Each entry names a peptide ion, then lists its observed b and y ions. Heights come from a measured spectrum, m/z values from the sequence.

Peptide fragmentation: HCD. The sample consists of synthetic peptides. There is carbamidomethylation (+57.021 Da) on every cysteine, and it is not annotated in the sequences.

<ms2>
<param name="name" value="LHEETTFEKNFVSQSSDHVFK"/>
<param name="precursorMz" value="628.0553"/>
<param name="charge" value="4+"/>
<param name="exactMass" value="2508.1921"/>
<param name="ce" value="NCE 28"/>
<peak_mz>147.113 251.150 265.658 294.181 366.687 380.193 393.250 410.203 465.561 474.233 492.577 508.260 509.235 517.749 521.588 530.309 551.274 558.272 564.274 567.283 593.285 610.283 615.293 622.295 640.817 645.336 667.662 688.828 697.839 706.324 710.676 711.331 732.367 738.362 753.690 761.886 781.878 788.369 799.377 819.400 826.407 947.458 987.442 1034.490</peak_mz>
<abundance>24 72 6 26 6 15 7 20 4 9 6 7 13 41 14 14 4 15 6 10 6 29 36 10 6 16 7 100 19 14 6 18 43 44 29 15 12 8 10 78 9 15 17 43</abundance>
<ion>"y1" "b2" "y4^2" "y2" "y6^2" "b3" "y3" "y7^2" "y12^3" "y8^2" "b12^3" "y13^3" "b4" "y9^2" "b13^3" "y4" "y14^3" "b9^2" "b14^3" "y10^2" "b15^3" "b5" "b10^2" "b16^3" "y11^2" "y5" "y17^3" "b11^2" "y12^2" "b18^3" "y18^3" "b6" "y6" "b12^2" "y19^3" "y13^2" "b13^2" "b20^3" "y20^3" "y7" "y14^2" "y8" "b8" "y9"</ion>
</ms2>

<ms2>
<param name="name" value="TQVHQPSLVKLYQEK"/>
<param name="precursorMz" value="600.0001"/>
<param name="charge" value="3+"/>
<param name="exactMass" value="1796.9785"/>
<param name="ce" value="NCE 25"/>
<peak_mz>147.113 230.114 276.155 297.653 329.182 340.684 389.696 404.214 404.732 446.238 454.266 466.241 495.772 510.808 554.324 559.819 567.277 594.299 602.850 616.362 666.880 680.361 697.893 735.409 761.922 778.384 784.943 808.456 826.444 848.973 891.468 907.525 990.537 1020.609 1107.641 1204.694 1332.752</peak_mz>
<abundance>13 79 7 1 17 2 7 3 16 6 8 11 4 3 1 3 22 16 33 15 19 36 2 92 5 7 100 28 10 1 15 13 22 3 2 18 4</abundance>
<ion>"y1" "b2" "y2" "b5^2" "b3" "y5^2" "b7^2" "y3" "y6^2" "b8^2" "y7^2" "b4" "b9^2" "y8^2" "y9^2" "b10^2" "y4" "b5" "y10^2" "b11^2" "y11^2" "y5" "b12^2" "y12^2" "b13^2" "b7" "y13^2" "y6" "b14^2" "y14^2" "b8" "y7" "b9" "y8" "y9" "y10" "y11"</ion>
</ms2>

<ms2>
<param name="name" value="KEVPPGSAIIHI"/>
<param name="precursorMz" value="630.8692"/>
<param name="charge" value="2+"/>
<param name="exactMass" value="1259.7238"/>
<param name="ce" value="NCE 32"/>
<peak_mz>132.102 258.145 269.161 357.213 382.245 383.708 404.240 440.250 452.766 454.266 496.792 502.300 551.319 565.322 566.366 653.398 695.372 710.420 766.409 807.472 879.493 904.525 992.578 1003.594 1132.636</peak_mz>
<abundance>4 16 64 85 12 1 11 2 79 6 1 2 3 14 2 2 2 11 6 27 10 100 21 10 4</abundance>
<ion>"y1" "b2" "y2" "b3" "y3" "b8^2" "y8^2" "b9^2" "y9^2" "b4" "b10^2" "y10^2" "b5" "b11^2" "y5" "y6" "b7" "y7" "b8" "y8" "b9" "y9" "b10" "y10" "y11"</ion>
</ms2>

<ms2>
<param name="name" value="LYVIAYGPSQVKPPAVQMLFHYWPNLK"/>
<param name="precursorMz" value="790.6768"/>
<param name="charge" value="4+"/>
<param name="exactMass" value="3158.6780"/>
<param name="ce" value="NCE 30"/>
<peak_mz>147.113 260.197 277.155 374.240 376.223 471.293 479.251 489.307 614.324 657.372 723.408 788.411 794.093 813.100 820.435 867.454 877.482 891.133 920.982 928.828 929.489 957.494 985.029 1034.564 1104.562 1191.641</peak_mz>
<abundance>23 14 100 5 42 47 10 5 5 16 5 7 10 14 19 21 6 22 24 8 28 24 11 10 15 11</abundance>
<ion>"y1" "y2" "b2" "y3" "b3" "y4" "y7^2" "b4" "y15^3" "y5" "b6" "y12^2" "y20^3" "y21^3" "y6" "y22^3" "b8" "y23^3" "y15^2" "y24^3" "b24^3" "y7" "y16^2" "y17^2" "y8" "b11"</ion>
</ms2>

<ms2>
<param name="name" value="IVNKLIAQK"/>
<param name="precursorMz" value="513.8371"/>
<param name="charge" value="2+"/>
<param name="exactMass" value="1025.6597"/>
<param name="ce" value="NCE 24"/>
<peak_mz>147.113 213.160 275.171 327.203 346.208 407.761 455.298 457.295 459.293 568.382 572.377 681.466 700.472 752.503 814.515 880.561 913.583</peak_mz>
<abundance>23 35 4 12 20 67 9 43 15 10 25 15 14 9 100 13 11</abundance>
<ion>"y1" "b2" "y2" "b3" "y3" "y7^2" "b4" "y8^2" "y4" "b5" "y5" "b6" "y6" "b7" "y7" "b8" "y8"</ion>
</ms2>

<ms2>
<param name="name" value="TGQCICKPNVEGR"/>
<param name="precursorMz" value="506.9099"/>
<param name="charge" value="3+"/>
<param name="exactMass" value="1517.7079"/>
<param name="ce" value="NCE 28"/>
<peak_mz>159.076 175.119 232.140 287.135 336.177 361.183 400.225 447.166 460.251 473.218 480.240 536.782 560.250 574.294 616.797 671.347 672.805 680.827 709.337 720.280 799.442 848.375 959.473 1072.557</peak_mz>
<abundance>14 1 7 10 8 5 12 6 4 2 45 33 2 3 100 40 12 13 24 2 5 1 6 1</abundance>
<ion>"b2" "y1" "y2" "b3" "y6^2" "y3" "y7^2" "b4" "y4" "b8^2" "y8^2" "y9^2" "b5" "y5" "y10^2" "y6" "b12^2" "y11^2" "y12^2" "b6" "y7" "b7" "y8" "y9"</ion>
</ms2>

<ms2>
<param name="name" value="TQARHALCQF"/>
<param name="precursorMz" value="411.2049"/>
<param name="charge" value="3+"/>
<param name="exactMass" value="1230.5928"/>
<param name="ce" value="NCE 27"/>
<peak_mz>166.086 230.114 294.145 297.659 333.178 389.720 457.252 469.735 533.764 594.311 665.348 778.432 938.463</peak_mz>
<abundance>100 13 4 20 83 88 4 93 28 16 32 40 5</abundance>
<ion>"y1" "b2" "y2" "b5^2" "b6^2" "b7^2" "b4" "b8^2" "b9^2" "b5" "b6" "b7" "b8"</ion>
</ms2>

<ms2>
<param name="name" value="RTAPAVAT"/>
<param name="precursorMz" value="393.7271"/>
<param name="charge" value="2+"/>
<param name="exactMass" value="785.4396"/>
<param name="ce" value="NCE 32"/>
<peak_mz>120.066 191.103 213.627 249.145 258.156 329.193 426.246 497.283 596.352 667.389</peak_mz>
<abundance>37 14 2 1 1 13 1 100 56 10</abundance>
<ion>"y1" "y2" "b4^2" "b5^2" "b2" "b3" "b4" "b5" "b6" "b7"</ion>
</ms2>

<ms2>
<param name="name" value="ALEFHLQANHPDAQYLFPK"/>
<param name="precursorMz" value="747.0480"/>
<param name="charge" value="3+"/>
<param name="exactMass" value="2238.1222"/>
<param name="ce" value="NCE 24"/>
<peak_mz>147.113 185.128 244.166 314.171 391.234 461.239 504.318 512.764 539.782 581.294 598.298 608.311 629.820 665.333 667.381 687.333 700.852 711.382 722.852 764.881 786.881 795.440 821.423 839.441 866.477 868.413 889.952 910.478 924.955 963.487 981.504 998.489 1024.521 1028.008 1078.557 1161.580 1215.616</peak_mz>
<abundance>6 30 100 21 17 4 2 2 57 45 19 9 3 6 3 11 10 17 5 24 18 3 40 9 7 34 49 6 54 35 6 53 19 33 50 18 2</abundance>
<ion>"y1" "b2" "y2" "b3" "y3" "b4" "y4" "b9^2" "y9^2" "b10^2" "b5" "y10^2" "b11^2" "y11^2" "y5" "b12^2" "y12^2" "b6" "b13^2" "y13^2" "b14^2" "y6" "y14^2" "b7" "y7" "b15^2" "y15^2" "b8" "b16^2" "y16^2" "y8" "b17^2" "b9" "y17^2" "y9" "b10" "y10"</ion>
</ms2>

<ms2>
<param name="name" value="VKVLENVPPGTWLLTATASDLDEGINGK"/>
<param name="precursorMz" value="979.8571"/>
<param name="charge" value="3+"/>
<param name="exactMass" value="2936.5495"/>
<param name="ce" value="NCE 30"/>
<peak_mz>147.113 204.134 318.177 488.283 617.325 683.409 717.411 732.352 782.477 824.477 845.436 960.463 1047.495 1078.547 1118.532 1134.652 1219.580 1225.644 1249.624 1290.617 1320.731 1391.665 1504.749</peak_mz>
<abundance>16 30 82 59 47 43 19 56 68 26 61 49 100 17 69 55 90 17 15 44 38 41 17</abundance>
<ion>"y1" "y2" "y3" "y5" "y6" "b6" "b13^2" "y7" "b7" "b15^2" "y8" "y9" "y10" "y21^2" "y11" "b11" "y12" "b23^2" "y24^2" "y13" "b12" "y14" "y15"</ion>
</ms2>

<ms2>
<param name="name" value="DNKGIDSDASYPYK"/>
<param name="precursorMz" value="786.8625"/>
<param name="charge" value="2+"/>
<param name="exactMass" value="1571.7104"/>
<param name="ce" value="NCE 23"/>
<peak_mz>147.113 230.077 310.176 358.172 407.229 415.194 528.278 570.292 632.278 643.305 657.324 672.328 728.361 729.349 730.337 843.388 845.364 916.401 930.420 1003.433 1045.447 1158.531 1166.496 1215.553 1263.549 1343.648 1426.612</peak_mz>
<abundance>8 5 5 17 61 13 27 9 1 24 5 54 14 100 3 4 8 2 21 3 27 8 14 41 1 2 3</abundance>
<ion>"y1" "b2" "y2" "b3" "y3" "b4" "b5" "y4" "b12^2" "b6" "y5" "y12^2" "y6" "y13^2" "b7" "y7" "b8" "b9" "y8" "b10" "y9" "y10" "b11" "y11" "b12" "y12" "b13"</ion>
</ms2>